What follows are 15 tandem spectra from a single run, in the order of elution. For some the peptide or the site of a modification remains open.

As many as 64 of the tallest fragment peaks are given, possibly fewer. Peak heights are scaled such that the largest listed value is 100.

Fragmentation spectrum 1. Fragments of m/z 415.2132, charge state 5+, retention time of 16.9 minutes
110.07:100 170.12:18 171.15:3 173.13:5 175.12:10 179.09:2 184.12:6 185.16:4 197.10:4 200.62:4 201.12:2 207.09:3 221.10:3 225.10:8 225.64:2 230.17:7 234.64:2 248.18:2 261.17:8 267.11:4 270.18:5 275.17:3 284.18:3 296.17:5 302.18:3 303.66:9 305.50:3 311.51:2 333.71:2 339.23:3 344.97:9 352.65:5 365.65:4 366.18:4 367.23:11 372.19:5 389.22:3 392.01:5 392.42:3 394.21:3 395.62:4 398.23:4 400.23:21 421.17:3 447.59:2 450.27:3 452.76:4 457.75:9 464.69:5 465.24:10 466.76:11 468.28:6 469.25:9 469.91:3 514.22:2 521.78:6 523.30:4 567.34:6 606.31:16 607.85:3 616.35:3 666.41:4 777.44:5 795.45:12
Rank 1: [TMT6plex]-HTVVEHLVSHHS[Phospho]PQR (prob. 99%)
Protein: Zgc:162623 protein (znf362b, A3KNX0)
Marked peaks: y1 175.12 | y3 400.23 | y3++ 200.62 | y5++ 352.65 | y6++ 421.17 | y7++ 464.69 | y8++ 514.22 | b1 367.23 | b1++ 184.12 | b2 468.28 | b2++ 234.64 | b3 567.34 | b3++ 284.18 | b4 666.41 | b4++ 333.71 | b5 795.45 | b5++ 398.23 | b6++ 466.76 | b6+++ 311.51 | b7++ 523.30 | b9++ 616.35 | y4-H3PO4 469.25 | y5-H3PO4 606.31 | y5-H3PO4++ 303.66 | y6-H3PO4++ 372.19 | y8-H3PO4++ 465.24 | y9-H3PO4++ 521.78 | b2-H2O 450.27 | b2-H2O++ 225.64 | b3-H2O++ 275.17 | b5-H2O 777.44 | b5-H2O++ 389.22 | b6-H2O++ 457.75 | a1 339.23 | p-H3PO4^5 395.62 | internal TV-CO 173.13 | internal SH-CO 197.10 | internal TV 201.12 | internal SH-H2O 207.09 | internal SH 225.10 | internal EH 267.11 | internal VEH 366.18 | H immonium 110.07 | tag ion 230.17

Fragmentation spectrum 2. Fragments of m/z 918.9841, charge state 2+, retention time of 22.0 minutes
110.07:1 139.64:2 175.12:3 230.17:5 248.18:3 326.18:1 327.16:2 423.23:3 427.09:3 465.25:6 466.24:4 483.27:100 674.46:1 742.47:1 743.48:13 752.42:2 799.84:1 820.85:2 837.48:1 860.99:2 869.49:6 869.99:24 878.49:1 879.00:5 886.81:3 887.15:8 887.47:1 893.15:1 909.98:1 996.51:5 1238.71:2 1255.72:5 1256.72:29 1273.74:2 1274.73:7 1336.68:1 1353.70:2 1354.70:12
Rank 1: [TMT6plex]-SK[TMT6plex]S[Phospho]PISTDPPGGR (prob. 90%)
Protein: Serine/arginine repetitive matrix protein 2 isoform X1 (srrm2, A0A8M9PZ27)
Marked peaks: y1 175.12 | y5 483.27 | y10 996.51 | b2 674.46 | b8 1354.70 | y5-NH3 466.24 | b3-H3PO4 743.48 | b8-H3PO4 1256.72 | b8-H2O 1336.68 | p-H3PO4++ 869.99 | p-H2O++ 909.98 | tag ion 230.17

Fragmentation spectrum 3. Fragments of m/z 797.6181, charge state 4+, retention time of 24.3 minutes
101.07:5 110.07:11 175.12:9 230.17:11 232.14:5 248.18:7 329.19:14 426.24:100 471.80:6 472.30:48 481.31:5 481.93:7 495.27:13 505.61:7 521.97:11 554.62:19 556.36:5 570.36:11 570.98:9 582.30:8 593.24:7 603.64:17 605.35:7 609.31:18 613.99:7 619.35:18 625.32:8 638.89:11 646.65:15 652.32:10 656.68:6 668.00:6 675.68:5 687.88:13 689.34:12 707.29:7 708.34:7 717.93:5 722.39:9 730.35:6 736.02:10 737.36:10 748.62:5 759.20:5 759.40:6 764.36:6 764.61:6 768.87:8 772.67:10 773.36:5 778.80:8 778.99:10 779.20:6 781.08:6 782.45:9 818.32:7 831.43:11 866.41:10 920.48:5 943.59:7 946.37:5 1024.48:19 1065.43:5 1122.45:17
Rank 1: [TMT6plex]-SLSK[TMT6plex]S[Phospho]PVHSAEM[Oxidation]EQGTEQNS[Phospho]PPGR (prob. 85%); alternatively [TMT6plex]-S[Phospho]LSK[TMT6plex]SPVHSAEM[Oxidation]EQGTEQNS[Phospho]PPGR (prob. 5%)
Protein: Msx2-interacting protein (si:ch1073-335m2.2, F1Q618)
Marked peaks for the leading candidate: y1 175.12 | y2 232.14 | y3 329.19 | y4 426.24 | y5 593.24 | y6 707.29 | y9 1065.43 | y10 1122.45 | b7++ 619.35 | b8++ 687.88 | b11++ 831.43 | b11+++ 554.62 | b12+++ 603.64 | b13+++ 646.65 | b14+++ 689.34 | b15+++ 708.34 | y5-H3PO4 495.27 | y6-H3PO4 609.31 | y7-H3PO4 737.36 | y7-NH3 818.32 | y8-H3PO4 866.41 | y8-H2O 946.37 | y10-H3PO4 1024.48 | b5-H3PO4 943.59 | b5-H3PO4++ 472.30 | b7-H3PO4++ 570.36 | b8-H3PO4++ 638.89 | b9-H2O++ 722.39 | b10-H3PO4++ 717.93 | b11-H3PO4++ 782.45 | b13-H3PO4++ 920.48 | Q immonium 101.07 | H immonium 110.07 | tag ion 230.17

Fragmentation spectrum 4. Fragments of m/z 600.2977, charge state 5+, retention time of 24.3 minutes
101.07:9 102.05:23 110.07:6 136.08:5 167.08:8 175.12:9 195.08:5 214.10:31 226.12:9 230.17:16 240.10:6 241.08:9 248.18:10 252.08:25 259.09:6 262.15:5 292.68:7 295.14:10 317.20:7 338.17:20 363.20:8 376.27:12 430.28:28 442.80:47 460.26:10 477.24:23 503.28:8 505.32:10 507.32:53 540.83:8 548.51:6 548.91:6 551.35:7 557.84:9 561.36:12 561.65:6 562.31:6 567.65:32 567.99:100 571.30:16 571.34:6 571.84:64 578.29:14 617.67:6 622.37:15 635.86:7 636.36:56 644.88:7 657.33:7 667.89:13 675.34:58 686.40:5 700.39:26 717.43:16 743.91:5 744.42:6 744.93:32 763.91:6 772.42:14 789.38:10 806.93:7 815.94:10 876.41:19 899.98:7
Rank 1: [TMT6plex]-SIPK[TMT6plex]EEEQSGSVS[Phospho]PQSNPTNTSR (prob. 80%); alternatively [TMT6plex]-SIPK[TMT6plex]EEEQSGS[Phospho]VSPQSNPTNTSR (prob. 15%)
Protein: Eukaryotic translation initiation factor 4B (eif4bb, F1Q8G3)
Marked peaks for the leading candidate: y1 175.12 | y2 262.15 | y3 363.20 | y4 477.24 | y5 578.29 | y6 675.34 | y6++ 338.17 | y7 789.38 | y8 876.41 | b1 317.20 | b2 430.28 | b4++ 442.80 | b5++ 507.32 | b6++ 571.84 | b7++ 636.36 | b8++ 700.39 | b9++ 743.91 | b10++ 772.42 | b11++ 815.94 | y6-H2O 657.33 | b10-NH3++ 763.91 | b11-H2O++ 806.93 | b13-H3PO4++ 899.98 | internal PQ 226.12 | internal EE-H2O 241.08 | internal EE 259.09 | Q immonium 101.07 | E immonium 102.05 | tag ion 230.17 | b9++ 13C 744.42

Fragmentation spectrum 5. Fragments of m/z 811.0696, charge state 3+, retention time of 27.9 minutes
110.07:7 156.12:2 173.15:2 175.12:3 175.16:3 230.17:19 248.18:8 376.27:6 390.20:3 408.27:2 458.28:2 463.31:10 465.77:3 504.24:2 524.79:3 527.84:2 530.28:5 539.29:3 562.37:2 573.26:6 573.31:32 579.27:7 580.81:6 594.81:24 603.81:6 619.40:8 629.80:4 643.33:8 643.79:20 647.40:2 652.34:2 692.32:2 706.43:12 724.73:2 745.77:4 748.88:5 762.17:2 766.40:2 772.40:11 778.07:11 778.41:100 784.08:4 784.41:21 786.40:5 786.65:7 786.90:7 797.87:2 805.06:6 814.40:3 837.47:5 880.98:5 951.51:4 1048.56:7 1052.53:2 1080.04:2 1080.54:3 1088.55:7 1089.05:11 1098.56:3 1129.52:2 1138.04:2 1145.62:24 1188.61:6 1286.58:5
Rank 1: [TMT6plex]-C[Carbamidomethyl]NS[Phospho]K[TMT6plex]EEPPNMSGVSK[TMT6plex] (prob. 99%)
Protein: Uncharacterized protein (LOC103909401, A0AB32TGP6)
Marked peaks: y1 376.27 | y2 463.31 | y3 562.37 | y4 619.40 | y5 706.43 | y6 837.47 | y7 951.51 | y8 1048.56 | y8++ 524.79 | y9 1145.62 | y9++ 573.31 | y12++ 880.98 | b1 390.20 | b2 504.24 | b5++ 579.27 | b6 1286.58 | b6++ 643.79 | b7++ 692.32 | b9++ 797.87 | b3-H3PO4 573.26 | b4-H3PO4++ 465.77 | b5-H3PO4++ 530.28 | b6-H3PO4 1188.61 | b6-H3PO4++ 594.81 | b7-H3PO4++ 643.33 | b9-H3PO4++ 748.88 | b10-H3PO4++ 814.40 | p-H3PO4+++ 778.41 | p-H2O+++ 805.06 | tag ion 230.17

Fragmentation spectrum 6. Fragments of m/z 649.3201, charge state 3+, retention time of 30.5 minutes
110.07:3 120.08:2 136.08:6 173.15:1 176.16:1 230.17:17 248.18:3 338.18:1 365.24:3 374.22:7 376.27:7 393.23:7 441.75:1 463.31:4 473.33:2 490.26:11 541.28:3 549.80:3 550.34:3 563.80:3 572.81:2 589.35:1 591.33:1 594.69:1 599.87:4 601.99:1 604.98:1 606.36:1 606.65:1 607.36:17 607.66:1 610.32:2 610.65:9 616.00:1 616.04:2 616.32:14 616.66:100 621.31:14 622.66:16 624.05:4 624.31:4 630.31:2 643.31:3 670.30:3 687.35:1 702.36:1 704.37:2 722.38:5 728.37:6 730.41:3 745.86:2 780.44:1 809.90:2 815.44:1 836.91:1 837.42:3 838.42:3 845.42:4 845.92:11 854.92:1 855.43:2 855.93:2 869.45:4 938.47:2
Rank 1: [TMT6plex]-YPTRYS[Phospho]FDGSSK[TMT6plex] (prob. 99%)
Protein: Rho GTPase-activating protein 35 (arhgap35a, E7F8G5)
Marked peaks: y1 376.27 | y2 463.31 | y3 550.34 | y4 607.36 | y5 722.38 | y6 869.45 | b1 393.23 | b3 591.33 | b4++ 374.22 | b8++ 670.30 | y4-H2O 589.35 | y5-H2O 704.37 | y7-H3PO4 938.47 | y11-H3PO4++ 728.37 | b4-NH3 730.41 | b6-H3PO4++ 490.26 | b7-H3PO4++ 563.80 | b8-H3PO4++ 621.31 | a1 365.24 | p-H3PO4+++ 616.66 | p-H2O+++ 643.31 | F immonium 120.08 | Y immonium 136.08 | tag ion 230.17

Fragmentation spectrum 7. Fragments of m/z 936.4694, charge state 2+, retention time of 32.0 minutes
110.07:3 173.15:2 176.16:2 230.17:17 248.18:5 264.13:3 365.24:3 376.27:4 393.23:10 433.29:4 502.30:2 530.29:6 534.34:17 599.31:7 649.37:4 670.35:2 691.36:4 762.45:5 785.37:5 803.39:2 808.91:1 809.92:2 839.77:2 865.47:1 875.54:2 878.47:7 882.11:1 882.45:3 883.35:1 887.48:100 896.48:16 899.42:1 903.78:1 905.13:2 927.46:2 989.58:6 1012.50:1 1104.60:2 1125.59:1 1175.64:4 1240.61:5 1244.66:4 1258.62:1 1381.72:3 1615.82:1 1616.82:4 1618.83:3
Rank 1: [TMT6plex]-YHS[Phospho]ADNILDTGK[TMT6plex] (prob. 99%)
Protein: Protein Shroom2 isoform X1 (shroom2a, A0A8M6YZQ7)
Marked peaks: y1 376.27 | y2 433.29 | y3 534.34 | y4 649.37 | y5 762.45 | y6 875.54 | y7 989.58 | y8 1104.60 | y9 1175.64 | b1 393.23 | b2 530.29 | b5 883.35 | y10-H3PO4 1244.66 | y11-H3PO4 1381.72 | y11-H3PO4++ 691.36 | b3-H3PO4 599.31 | b4-H3PO4 670.35 | b5-H3PO4 785.37 | b6-H3PO4 899.42 | b7-H3PO4 1012.50 | b8-H3PO4 1125.59 | b9-H3PO4 1240.61 | a1 365.24 | a2 502.30 | p-H3PO4++ 887.48 | p-H2O++ 927.46 | H immonium 110.07 | tag ion 230.17

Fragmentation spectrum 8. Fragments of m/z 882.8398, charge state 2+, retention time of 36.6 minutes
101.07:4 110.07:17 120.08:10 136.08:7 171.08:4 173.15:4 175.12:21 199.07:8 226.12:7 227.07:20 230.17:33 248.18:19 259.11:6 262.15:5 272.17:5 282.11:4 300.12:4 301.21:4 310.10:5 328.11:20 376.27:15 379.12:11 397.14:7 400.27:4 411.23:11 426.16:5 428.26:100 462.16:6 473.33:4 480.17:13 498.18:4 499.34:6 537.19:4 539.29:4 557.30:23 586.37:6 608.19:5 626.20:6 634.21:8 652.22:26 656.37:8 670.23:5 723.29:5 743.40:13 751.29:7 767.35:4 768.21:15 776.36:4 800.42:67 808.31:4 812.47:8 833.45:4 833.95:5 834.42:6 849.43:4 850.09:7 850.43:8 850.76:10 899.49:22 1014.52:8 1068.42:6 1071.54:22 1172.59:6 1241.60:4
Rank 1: [Acetyl]-S[Phospho]DTS[Phospho]TGDVGSVEPGVR (prob. 75%); alternatively [Acetyl]-SDT[Phospho]S[Phospho]TGDVGSVEPGVR (prob. 15%)
Protein: Scaffold attachment factor B1 isoform X1 (safb, A0AC58IDS4)
Marked peaks for the leading candidate: y1 175.12 | y4 428.26 | y5 557.30 | y6 656.37 | y7 743.40 | y8 800.42 | y9 899.49 | y10 1014.52 | y11 1071.54 | y12 1172.59 | y4-NH3 411.23 | y5-H2O 539.29 | y13-H3PO4 1241.60 | b2-H3PO4 227.07 | b3-H3PO4 328.11 | b7-H3PO4 768.21

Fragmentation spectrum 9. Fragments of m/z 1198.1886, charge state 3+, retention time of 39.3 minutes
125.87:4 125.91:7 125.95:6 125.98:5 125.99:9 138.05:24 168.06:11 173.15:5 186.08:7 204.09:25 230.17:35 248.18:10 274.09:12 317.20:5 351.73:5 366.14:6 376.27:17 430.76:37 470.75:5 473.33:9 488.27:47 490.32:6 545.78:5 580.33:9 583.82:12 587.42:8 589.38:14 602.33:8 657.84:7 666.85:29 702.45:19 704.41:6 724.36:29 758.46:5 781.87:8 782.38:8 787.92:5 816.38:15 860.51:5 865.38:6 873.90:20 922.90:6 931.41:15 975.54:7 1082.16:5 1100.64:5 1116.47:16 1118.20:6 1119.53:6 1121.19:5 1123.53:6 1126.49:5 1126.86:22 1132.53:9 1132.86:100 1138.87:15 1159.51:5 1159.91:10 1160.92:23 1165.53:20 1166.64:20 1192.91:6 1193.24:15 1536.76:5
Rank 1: [TMT6plex]-K[TMT6plex]NTFT[Phospho]DWSDDDS[Phospho]DDELDDRDVNK[TMT6plex] (prob. 45%); alternatively [TMT6plex]-K[TMT6plex]NT[Phospho]FTDWSDDDS[Phospho]DDELDDRDVNK[TMT6plex] (prob. 30%); alternatively [TMT6plex]-K[TMT6plex]NTFTDWS[Phospho]DDDS[Phospho]DDELDDRDVNK[TMT6plex] (prob. 25%)
Protein: La-related protein 1B isoform X1 (larp1b, A0AB32TBB5)
Marked peaks for the leading candidate: y1 376.27 | y2 490.32 | y3 589.38 | y4 704.41 | y5 860.51 | y5++ 430.76 | y6 975.54 | y6++ 488.27 | y7++ 545.78 | y8++ 602.33 | y9++ 666.85 | y10++ 724.36 | y11++ 781.87 | y12++ 865.38 | b1 587.42 | y9-H2O++ 657.84 | y12-H3PO4++ 816.38 | y13-H3PO4++ 873.90 | y14-H3PO4++ 931.41 | p-H3PO4+++ 1165.53 | tag ion 230.17 | y11++ 13C 782.38

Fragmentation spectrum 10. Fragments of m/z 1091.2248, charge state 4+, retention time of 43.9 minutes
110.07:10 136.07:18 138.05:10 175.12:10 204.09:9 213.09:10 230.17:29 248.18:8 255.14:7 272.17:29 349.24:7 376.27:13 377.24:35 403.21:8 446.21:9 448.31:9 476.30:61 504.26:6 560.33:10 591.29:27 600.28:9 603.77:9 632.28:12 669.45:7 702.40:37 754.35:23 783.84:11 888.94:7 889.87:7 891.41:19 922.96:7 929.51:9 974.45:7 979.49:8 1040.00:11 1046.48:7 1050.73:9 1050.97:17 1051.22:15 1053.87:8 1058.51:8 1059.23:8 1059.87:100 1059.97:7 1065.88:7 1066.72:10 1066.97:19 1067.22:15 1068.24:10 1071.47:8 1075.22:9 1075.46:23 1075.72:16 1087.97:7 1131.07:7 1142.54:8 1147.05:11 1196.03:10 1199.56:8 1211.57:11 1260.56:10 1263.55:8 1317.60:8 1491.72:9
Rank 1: [TMT6plex]-FVPEPYGLEDDQRS[Phospho]LGYDEPDYGM[Oxidation]GPAM[Oxidation]HYSTMPR (prob. 99%)
Protein: Catenin delta-1 isoform X1 (ctnnd1, A0A8M9Q686)
Marked peaks: y1 175.12 | y2 272.17 | y3 403.21 | y4 504.26 | y5 591.29 | y6 754.35 | y7 891.41 | y7++ 446.21 | y10++ 603.77 | y11 1263.55 | y11++ 632.28 | b1 377.24 | b2 476.30 | b4 702.40 | b11 1491.72 | b18++ 1196.03 | b19++ 1260.56 | y2-NH3 255.14 | y8-CH4SO 974.45 | y10-CH4SO 1142.54 | y11-CH4SO 1199.56 | y11-CH4SO++ 600.28 | b15-H3PO4++ 979.49 | b18-H3PO4++ 1147.05 | b19-H3PO4++ 1211.57 | b21-H3PO4++ 1317.60 | a1 349.24 | a2 448.31 | p-H3PO4++++ 1066.72 | p-CH4SO++++ 1075.22 | internal PD 213.09 | H immonium 110.07 | Y immonium 136.07 | tag ion 230.17 | p-H3PO4++++ 13C 1066.97 | p-H3PO4++++ 13C2 1067.22 | p-CH4SO++++ 13C 1075.46 | p-CH4SO++++ 13C2 1075.72

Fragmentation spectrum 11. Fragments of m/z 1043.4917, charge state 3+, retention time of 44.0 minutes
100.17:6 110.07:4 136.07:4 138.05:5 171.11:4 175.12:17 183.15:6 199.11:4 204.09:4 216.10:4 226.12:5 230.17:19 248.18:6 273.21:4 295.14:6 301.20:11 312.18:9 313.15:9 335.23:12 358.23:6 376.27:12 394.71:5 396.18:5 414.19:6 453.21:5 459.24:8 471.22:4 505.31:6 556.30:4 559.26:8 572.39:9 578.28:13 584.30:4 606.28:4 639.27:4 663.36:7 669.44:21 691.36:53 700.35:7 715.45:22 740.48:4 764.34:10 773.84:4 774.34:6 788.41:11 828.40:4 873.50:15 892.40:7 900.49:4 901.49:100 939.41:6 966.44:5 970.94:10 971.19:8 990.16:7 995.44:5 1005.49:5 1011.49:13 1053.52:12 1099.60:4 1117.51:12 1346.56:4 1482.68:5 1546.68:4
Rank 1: [TMT6plex]-TC[Carbamidomethyl]SLPIPTNTGLSIS[Phospho]C[Carbamidomethyl]PQQSAM[Oxidation]FHR (prob. 85%); alternatively [TMT6plex]-TC[Carbamidomethyl]SLPIPTNTGLS[Phospho]ISC[Carbamidomethyl]PQQSAM[Oxidation]FHR (prob. 10%)
Protein: phosphatidate phosphatase (lpin1a, X1WH54)
Marked peaks for the leading candidate: y1 175.12 | y2 312.18 | y3 459.24 | y4 606.28 | y6 764.34 | y7 892.40 | y9 1117.51 | y9++ 559.26 | y10++ 639.27 | b3 578.28 | b4 691.36 | b5 788.41 | b6 901.49 | b8 1099.60 | y6-CH4SO 700.35 | y7-CH4SO 828.40 | y9-CH4SO 1053.52 | y11-H3PO4 1346.56 | y13-H3PO4 1546.68 | y13-H3PO4++ 773.84 | y17-H3PO4++ 966.44 | a4 663.36 | a6 873.50 | internal GL 171.11 | internal PT 199.11 | internal TN 216.10 | internal PQ 226.12 | internal PTN-H2O 295.14 | internal PTN 313.15 | internal PTNT 414.19 | internal PTNTG 471.22 | internal PTNTGL 584.30 | H immonium 110.07 | tag ion 230.17 | y13-H3PO4++ 13C 774.34

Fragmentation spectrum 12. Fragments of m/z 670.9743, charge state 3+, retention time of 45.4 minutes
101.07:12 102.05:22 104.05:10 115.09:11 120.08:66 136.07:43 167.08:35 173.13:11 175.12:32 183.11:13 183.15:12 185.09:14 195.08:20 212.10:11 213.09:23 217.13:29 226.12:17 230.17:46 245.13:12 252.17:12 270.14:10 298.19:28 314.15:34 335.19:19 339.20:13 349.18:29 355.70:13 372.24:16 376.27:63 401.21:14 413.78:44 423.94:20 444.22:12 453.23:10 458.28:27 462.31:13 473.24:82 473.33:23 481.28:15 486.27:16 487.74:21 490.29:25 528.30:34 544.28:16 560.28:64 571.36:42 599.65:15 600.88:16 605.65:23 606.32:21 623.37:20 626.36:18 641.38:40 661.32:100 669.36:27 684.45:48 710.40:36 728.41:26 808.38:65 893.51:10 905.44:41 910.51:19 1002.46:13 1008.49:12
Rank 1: [TMT6plex]-AASS[Phospho]LSLS[Phospho]PFTSPGGSR (prob. 65%); alternatively [TMT6plex]-AAS[Phospho]SLSLS[Phospho]PFTSPGGSR (prob. 25%); alternatively [TMT6plex]-AASSLS[Phospho]LS[Phospho]PFTSPGGSR (prob. 10%)
Protein: Nuclear envelope pore membrane protein POM 121 (pom121, F1R543)
Marked peaks for the leading candidate: y1 175.12 | y5 473.24 | y6 560.28 | y7 661.32 | y8 808.38 | y9 905.44 | y9++ 453.23 | b2 372.24 | y9-H2O++ 444.22 | y10-H3PO4++ 487.74 | y11-H3PO4++ 544.28 | b4-H3PO4 528.30 | b5-H3PO4 641.38 | b6-H3PO4 728.41 | b8-H3PO4 1008.49 | internal PGG 212.10 | F immonium 120.08 | tag ion 230.17

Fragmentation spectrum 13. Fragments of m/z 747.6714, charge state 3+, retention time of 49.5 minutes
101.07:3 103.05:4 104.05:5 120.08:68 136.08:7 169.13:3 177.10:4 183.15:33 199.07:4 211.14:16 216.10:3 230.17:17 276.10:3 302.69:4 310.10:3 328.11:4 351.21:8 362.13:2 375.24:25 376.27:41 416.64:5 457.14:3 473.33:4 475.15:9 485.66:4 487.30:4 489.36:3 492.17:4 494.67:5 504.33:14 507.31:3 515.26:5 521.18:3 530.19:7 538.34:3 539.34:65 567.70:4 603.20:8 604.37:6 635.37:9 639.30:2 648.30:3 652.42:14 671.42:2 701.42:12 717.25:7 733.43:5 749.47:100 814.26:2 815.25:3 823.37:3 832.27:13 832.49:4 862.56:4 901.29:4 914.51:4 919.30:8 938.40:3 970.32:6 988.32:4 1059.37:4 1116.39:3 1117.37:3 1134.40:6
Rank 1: [Acetyl]-S[Phospho]SEM[Oxidation]QNDSSAGFLPIYK[TMT6plex] (prob. 70%); alternatively [Acetyl]-SS[Phospho]EM[Oxidation]QNDSSAGFLPIYK[TMT6plex] (prob. 30%)
Protein: Cystathionine gamma-lyase (cth, F1QPF7)
Marked peaks for the leading candidate: y1 376.27 | y2 539.34 | y3 652.42 | y4 749.47 | y4++ 375.24 | y5 862.56 | b2-H3PO4 199.07 | b3-H3PO4 328.11 | b4-H3PO4 475.15 | b5-H3PO4 603.20 | b6-H3PO4 717.25 | b7-H3PO4 832.27 | b8-H3PO4 919.30 | b11-H3PO4 1134.40 | internal LP-CO 183.15 | internal LP 211.14 | internal SAG 216.10 | internal M[Oxidation]Q 276.10 | internal SEM[Oxidation]Q 492.17 | Q immonium 101.07 | M immonium 104.05 | F immonium 120.08 | Y immonium 136.08 | tag ion 230.17

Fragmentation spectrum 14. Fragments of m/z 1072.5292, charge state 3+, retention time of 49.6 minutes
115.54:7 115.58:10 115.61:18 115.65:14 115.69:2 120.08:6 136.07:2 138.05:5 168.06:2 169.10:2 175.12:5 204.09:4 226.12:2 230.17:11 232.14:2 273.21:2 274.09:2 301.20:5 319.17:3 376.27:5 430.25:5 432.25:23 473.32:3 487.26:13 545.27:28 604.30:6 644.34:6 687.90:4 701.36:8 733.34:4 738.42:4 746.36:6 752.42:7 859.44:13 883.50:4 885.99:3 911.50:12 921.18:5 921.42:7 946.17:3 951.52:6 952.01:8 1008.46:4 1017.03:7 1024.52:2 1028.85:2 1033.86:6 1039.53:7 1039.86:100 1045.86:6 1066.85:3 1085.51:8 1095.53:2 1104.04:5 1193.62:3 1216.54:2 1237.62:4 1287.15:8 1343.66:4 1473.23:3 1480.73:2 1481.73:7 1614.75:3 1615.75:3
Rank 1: [TMT6plex]-AEDVGPLPPLREPGLMMPSVS[Phospho]EGDLSGR (prob. 55%); alternatively [TMT6plex]-AEDVGPLPPLREPGLMMPS[Phospho]VSEGDLSGR (prob. 45%)
Protein: protein-tyrosine-phosphatase (ptpn21, A0A286YBL8)
Marked peaks for the leading candidate: y1 175.12 | y2 232.14 | y3 319.17 | y4 432.25 | y6 604.30 | y7 733.34 | b1 301.20 | b2 430.25 | b3 545.27 | b4 644.34 | b5 701.36 | b7 911.50 | b11++ 687.90 | b12++ 752.42 | b15++ 885.99 | b16++ 951.52 | b17++ 1017.03 | y11-H3PO4 1085.51 | y12-H3PO4 1216.54 | y16-H3PO4 1614.75 | y21-H3PO4++ 1104.04 | y24-H3PO4++ 1237.62 | y25-H3PO4++ 1287.15 | b24-H3PO4++ 1343.66 | a1 273.21 | a7 883.50 | p-H3PO4+++ 1039.86 | p-NH3+++ 1066.85 | tag ion 230.17 | b16++ 13C 952.01 | y16-H3PO4 13C 1615.75

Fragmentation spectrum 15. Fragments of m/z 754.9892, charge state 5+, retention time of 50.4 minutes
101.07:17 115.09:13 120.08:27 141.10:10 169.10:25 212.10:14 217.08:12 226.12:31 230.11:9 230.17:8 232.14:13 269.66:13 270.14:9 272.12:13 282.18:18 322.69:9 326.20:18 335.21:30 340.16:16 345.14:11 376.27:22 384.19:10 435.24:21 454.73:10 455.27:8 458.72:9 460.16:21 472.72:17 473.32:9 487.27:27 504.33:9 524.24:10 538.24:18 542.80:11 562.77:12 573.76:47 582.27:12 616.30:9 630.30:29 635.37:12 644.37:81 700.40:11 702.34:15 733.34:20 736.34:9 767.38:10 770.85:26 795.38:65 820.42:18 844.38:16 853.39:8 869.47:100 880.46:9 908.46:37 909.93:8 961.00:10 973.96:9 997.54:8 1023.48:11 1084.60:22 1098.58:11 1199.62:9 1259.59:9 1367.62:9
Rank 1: [TMT6plex]-TSS[Phospho]PLIDTGADVVDGLPALPNQTTTQPQPTTIGR (prob. 70%); alternatively [TMT6plex]-TS[Phospho]SPLIDTGADVVDGLPALPNQTTTQPQPTTIGR (prob. 20%)
Protein: non-specific serine/threonine protein kinase (wnk1b, A0A8M9PXY8)
Marked peaks for the leading candidate: y2 232.14 | y6 644.37 | y6++ 322.69 | y8 869.47 | y8++ 435.24 | y9 997.54 | y10 1098.58 | y11 1199.62 | y15++ 820.42 | y18++ 961.00 | b5 795.38 | b6 908.46 | b7 1023.48 | b11 1367.62 | b3-H3PO4 487.27 | a5 767.38 | a6 880.46 | internal TGA-H2O 212.10 | internal TGA 230.11 | internal VDG 272.12 | internal LPA 282.18 | internal PNQ 340.16 | internal DTGA 345.14 | Q immonium 101.07 | tag ion 230.17

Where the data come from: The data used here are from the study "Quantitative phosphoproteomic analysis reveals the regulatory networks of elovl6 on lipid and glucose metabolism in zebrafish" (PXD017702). Species sampled: Danio rerio. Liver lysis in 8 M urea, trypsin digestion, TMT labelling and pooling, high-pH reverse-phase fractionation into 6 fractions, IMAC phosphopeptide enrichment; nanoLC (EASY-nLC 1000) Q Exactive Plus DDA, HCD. Sample conditions: material: liver; extract: IMAC phosphopeptide enrichment; tmt mix: wild type and elovl6 knockout livers. Proteins were cut into peptides with trypsin. Peptides were fragmented with HCD and the spectra were recorded on Q Exactive Plus.